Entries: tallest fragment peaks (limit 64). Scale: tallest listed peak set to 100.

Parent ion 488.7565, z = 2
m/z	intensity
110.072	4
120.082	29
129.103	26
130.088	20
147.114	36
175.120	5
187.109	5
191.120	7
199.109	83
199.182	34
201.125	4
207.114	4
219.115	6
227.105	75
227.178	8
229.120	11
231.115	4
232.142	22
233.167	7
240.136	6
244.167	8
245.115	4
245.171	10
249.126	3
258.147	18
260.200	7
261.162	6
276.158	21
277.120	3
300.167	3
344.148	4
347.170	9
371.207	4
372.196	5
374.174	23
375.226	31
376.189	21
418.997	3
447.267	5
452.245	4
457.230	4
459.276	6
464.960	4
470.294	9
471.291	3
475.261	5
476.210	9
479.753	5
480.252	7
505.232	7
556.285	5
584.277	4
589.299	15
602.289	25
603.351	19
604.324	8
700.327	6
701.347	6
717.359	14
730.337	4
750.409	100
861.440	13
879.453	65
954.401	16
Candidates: {"PEFLDVEK": "firm, 99%"}
Mods: none; Chemical formula: C45H69N9O15; Intensity explained: 68%
Marked peaks:
- 120.082: Imm-F
- 129.103: y1-18
- 130.088: y1-17
- 147.114: y1
- 199.109: a2
- 201.125: int LD-28
- 227.105: b2
- 229.120: int LD
- 233.167: int FL-28
- 249.126: int EF-28
- 258.147: y2-18
- 261.162: int FL
- 276.158: y2
- 277.120: int EF
- 344.148: int DVE
- 374.174: b3
- 375.226: y3
- 376.189: int FLD
- 457.230: int LDVE
- 475.261: int FLDV
- 479.753: p-18^2
- 505.232: int EFLD
- 584.277: b5-18
- 602.289: b5
- 750.409: y6
- 861.440: y7-18
- 879.453: y7

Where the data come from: Taxonomy: Homo sapiens. MS/MS fragmentation: HCD.